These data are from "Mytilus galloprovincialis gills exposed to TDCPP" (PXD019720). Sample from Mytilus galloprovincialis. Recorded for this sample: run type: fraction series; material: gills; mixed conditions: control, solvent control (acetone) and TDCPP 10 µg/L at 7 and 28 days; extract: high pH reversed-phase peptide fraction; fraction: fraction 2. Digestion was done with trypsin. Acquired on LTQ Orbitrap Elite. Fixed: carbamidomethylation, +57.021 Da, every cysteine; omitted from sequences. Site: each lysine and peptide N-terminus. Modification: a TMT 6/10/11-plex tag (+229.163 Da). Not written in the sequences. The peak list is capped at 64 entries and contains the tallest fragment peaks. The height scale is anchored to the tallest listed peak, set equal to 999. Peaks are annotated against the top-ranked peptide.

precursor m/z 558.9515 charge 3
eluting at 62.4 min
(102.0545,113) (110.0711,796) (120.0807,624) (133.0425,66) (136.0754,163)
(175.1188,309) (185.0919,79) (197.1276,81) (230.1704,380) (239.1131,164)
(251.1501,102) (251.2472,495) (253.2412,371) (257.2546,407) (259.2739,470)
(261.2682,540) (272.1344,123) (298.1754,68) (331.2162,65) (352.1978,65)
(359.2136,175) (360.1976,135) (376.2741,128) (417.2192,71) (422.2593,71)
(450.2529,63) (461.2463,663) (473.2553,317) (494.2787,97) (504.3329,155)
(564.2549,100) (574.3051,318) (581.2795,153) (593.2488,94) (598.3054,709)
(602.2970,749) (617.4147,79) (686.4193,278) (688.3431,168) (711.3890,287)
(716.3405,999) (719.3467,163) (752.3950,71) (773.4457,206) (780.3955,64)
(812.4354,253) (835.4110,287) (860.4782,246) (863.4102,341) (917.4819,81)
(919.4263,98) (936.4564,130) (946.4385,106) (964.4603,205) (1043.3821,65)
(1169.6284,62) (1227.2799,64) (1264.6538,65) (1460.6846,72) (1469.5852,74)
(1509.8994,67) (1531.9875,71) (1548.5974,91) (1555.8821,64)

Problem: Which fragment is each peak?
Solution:
175.1188 y1
360.1976 y3
461.2463 y4
598.3054 y5
711.3890 y6
812.4354 y7
359.2136 b1
473.2553 b2
602.2970 b3
716.3405 b4
863.4102 b5
964.4603 b6
272.1344 y2-NH3
581.2795 y5-NH3
946.4385 b6-H2O
331.2162 a1
574.3051 a3
688.3431 a4
835.4110 a5
936.4564 a6
239.1131 internal HT
251.1501 internal LH
352.1978 internal TLH
102.0545 imm E
110.0711 imm H
120.0807 imm F
230.1704 whole tag

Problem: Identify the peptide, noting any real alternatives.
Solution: ENENFTLHTANR
Match confidence: almost certain